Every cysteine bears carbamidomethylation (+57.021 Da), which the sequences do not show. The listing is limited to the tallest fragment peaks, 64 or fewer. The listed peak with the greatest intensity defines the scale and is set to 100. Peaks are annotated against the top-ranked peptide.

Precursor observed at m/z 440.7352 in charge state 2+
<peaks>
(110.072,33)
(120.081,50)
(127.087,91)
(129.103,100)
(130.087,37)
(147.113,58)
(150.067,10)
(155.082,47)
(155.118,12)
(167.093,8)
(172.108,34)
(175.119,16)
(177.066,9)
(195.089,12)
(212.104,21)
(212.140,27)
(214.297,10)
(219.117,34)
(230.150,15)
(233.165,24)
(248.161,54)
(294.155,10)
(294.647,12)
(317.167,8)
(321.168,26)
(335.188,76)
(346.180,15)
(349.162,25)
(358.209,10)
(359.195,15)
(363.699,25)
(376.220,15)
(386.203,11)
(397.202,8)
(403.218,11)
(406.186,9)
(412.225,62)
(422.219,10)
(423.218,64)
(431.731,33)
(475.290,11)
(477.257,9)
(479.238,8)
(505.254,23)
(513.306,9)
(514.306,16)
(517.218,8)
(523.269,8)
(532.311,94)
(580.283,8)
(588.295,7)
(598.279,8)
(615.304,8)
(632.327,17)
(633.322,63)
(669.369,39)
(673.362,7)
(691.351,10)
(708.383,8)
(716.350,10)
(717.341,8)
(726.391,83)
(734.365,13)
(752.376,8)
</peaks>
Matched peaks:
immonium H	110.072
a2	127.087
y1-H2O	129.103
y1-NH3	130.087
y1	147.113
b2	155.082
GH-CO internal	167.093
GH internal	195.089
b3	212.104
y2-H2O	230.150
y2	248.161
HGV internal	294.155
a4	321.168
y6^2	335.188
b4	349.162
y3-H2O	358.209
y3-NH3	359.195
y7^2	363.699
y3	376.220
GVQT internal	386.203
y8-H2O^2	403.218
b5	406.186
y8^2	412.225
HGVQ internal	422.219
parent-H2O^2	431.731
y4	475.290
a6	477.257
b6	505.254
y5	532.311
b7-H2O	615.304
y6	669.369
y7-H2O	708.383
b8-H2O	716.350
y7	726.391
b8	734.365
Call: GPGHGVQTK
Match probability: 0.99
Chemical formula: C37H61N13O12
Theoretical neutral mass: 879.4563 Da
Error: -0.5 ppm
Bond coverage: 8 of 8
Specificity: one end was not made by the enzyme

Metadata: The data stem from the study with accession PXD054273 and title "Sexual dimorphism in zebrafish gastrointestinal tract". The sample comes from Danio rerio. Label-free proteomics of the zebrafish gastrointestinal tract to identify proteins underlying sexual dimorphism in digestion, absorption and drug metabolism. The sample: material: gastrointestinal tract. Protease: trypsin. Fragmentation by HCD; spectra measured on Q Exactive HF.